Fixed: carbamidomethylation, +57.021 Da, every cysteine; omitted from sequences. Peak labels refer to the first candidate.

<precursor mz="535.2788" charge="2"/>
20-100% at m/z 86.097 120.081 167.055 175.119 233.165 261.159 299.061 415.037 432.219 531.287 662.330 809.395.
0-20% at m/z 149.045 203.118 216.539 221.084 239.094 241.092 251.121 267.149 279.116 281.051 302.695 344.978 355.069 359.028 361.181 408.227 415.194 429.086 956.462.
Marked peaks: 86.097 = imm(L/I), 120.081 = imm(F), 175.119 = y1, 233.165 = a2, 251.121 = FM-CO internal, 261.159 = b2, 279.116 = FM internal, 361.181 = y3, 408.227 = b3, 415.194 = y4-NH3, 432.219 = y4, 531.287 = y5, 662.330 = y6, 809.395 = y7, 956.462 = y8
Best hit: LFFMVAGER
Assignment confidence: 99%
Modified residues: none; Calculated mass: 1068.5426 Da; Share of listed intensity explained: 72%; Neutral mass: 1068.543 Da

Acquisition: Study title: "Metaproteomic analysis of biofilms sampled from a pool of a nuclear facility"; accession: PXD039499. Bead-beating extraction, short SDS-PAGE band, reduction and alkylation, trypsin digestion; nanoLC on C18, 60 min gradient, Q Exactive HF data-dependent top20. Sample details: organism: biofilm bacterial community (Sphingomonas, Caulobacter, Acidovorax); material: biofilm scraped from pool wall; setting: storage pool for radioactive materials in a nuclear facility. Digested with trypsin. The mass spectrometer used for acquisition was Q Exactive HF.